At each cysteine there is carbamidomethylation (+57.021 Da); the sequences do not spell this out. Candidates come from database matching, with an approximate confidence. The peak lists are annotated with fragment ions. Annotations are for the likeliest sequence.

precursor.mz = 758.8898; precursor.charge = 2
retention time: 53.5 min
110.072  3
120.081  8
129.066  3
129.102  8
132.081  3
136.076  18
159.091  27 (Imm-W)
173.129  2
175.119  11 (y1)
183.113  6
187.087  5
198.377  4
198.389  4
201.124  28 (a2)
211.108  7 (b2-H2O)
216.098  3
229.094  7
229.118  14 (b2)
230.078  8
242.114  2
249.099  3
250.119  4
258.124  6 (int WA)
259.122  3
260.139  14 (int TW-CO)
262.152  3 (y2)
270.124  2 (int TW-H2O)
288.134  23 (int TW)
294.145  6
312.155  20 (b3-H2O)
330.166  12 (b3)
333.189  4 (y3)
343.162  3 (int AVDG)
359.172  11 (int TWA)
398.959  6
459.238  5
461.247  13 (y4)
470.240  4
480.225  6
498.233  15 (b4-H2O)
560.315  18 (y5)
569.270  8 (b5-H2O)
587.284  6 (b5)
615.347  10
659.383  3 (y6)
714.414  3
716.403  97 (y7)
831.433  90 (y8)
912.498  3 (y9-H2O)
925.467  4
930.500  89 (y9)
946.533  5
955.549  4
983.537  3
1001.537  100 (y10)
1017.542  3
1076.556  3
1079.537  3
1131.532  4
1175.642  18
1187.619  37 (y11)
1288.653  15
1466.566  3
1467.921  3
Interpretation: EVTWAVDGVVQASR 0.99
Mods: none
Chemical formula: C66H105N19O22
Calculated monoisotopic mass: 1515.7682 Da
Mass error: -2.0 ppm
Bonds covered: 12 of 13
Stretches of unproven order: E1-V2

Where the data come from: The biological material was derived from Schistosoma mansoni. Recorded for this sample: material: esophageal fragment; time: adult, 45 days after mouse infection. Proteins were cut into peptides with trypsin.